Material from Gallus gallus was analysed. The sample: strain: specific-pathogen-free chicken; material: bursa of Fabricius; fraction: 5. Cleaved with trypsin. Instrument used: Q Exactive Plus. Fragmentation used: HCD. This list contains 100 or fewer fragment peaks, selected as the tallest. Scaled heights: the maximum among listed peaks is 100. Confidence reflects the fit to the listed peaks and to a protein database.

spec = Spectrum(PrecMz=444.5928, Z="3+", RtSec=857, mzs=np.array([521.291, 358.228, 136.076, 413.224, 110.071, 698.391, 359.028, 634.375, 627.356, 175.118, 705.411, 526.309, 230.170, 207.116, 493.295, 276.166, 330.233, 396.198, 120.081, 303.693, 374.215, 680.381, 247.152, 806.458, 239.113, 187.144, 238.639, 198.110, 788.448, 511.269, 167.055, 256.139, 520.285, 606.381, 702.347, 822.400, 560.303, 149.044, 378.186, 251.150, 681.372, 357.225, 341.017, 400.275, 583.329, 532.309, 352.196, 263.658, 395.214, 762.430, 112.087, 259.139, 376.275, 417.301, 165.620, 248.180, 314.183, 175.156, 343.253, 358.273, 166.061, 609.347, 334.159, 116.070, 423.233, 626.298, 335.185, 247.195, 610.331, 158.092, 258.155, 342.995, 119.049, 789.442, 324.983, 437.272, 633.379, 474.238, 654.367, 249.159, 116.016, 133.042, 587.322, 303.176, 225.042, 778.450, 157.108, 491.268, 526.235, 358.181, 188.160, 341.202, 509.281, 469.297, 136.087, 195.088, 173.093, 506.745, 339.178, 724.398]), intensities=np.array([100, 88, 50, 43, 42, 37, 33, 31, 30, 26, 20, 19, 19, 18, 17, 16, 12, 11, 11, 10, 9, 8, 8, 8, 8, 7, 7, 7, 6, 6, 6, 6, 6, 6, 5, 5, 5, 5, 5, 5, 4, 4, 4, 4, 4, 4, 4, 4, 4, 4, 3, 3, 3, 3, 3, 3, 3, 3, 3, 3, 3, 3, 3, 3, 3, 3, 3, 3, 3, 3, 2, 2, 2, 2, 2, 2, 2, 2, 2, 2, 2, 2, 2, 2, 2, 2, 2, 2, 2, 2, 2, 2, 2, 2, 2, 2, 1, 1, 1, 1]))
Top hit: [+229.1629]-QYIATIHTR
Confidence: secure, 99%
Mods: a TMT 6/10/11-plex tag on the N-terminus
Elemental formula: C57[13C]4H99N16[15N]O16
Monoisotopic mass: 1330.7560 Da
Explained intensity: 73%
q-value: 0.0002
Observed mass: 1330.757 Da
Peak labels:
| m/z | ion |
|---|---|
| 175.12 | y1 |
| 276.17 | y2 |
| 413.22 | y3 |
| 207.12 | y3(2+) |
| 526.31 | y4 |
| 263.66 | y4(2+) |
| 627.36 | y5 |
| 314.18 | y5(2+) |
| 698.39 | y6 |
| 358.23 | b1 |
| 521.29 | b2 |
| 634.38 | b3 |
| 705.41 | b4 |
| 806.46 | b5 |
| 157.11 | y1-H2O |
| 158.09 | y1-NH3 |
| 258.16 | y2-H2O |
| 259.14 | y2-NH3 |
| 395.21 | y3-H2O |
| 396.20 | y3-NH3 |
| 198.11 | y3-H2O(2+) |
| 509.28 | y4-NH3 |
| 609.35 | y5-H2O |
| 610.33 | y5-NH3 |
| 680.38 | y6-H2O |
| 681.37 | y6-NH3 |
| 788.45 | b5-H2O |
| 330.23 | a1 |
| 493.30 | a2 |
| 606.38 | a3 |
| 173.09 | internal-AT |
| 239.11 | internal-HT |
| 251.15 | internal-IH |
| 352.20 | internal-TIH |
| 423.23 | internal-ATIH |
| 110.07 | immonium H |
| 112.09 | immonium R-NH3 |
| 136.08 | immonium Y |
| 230.17 | whole tag |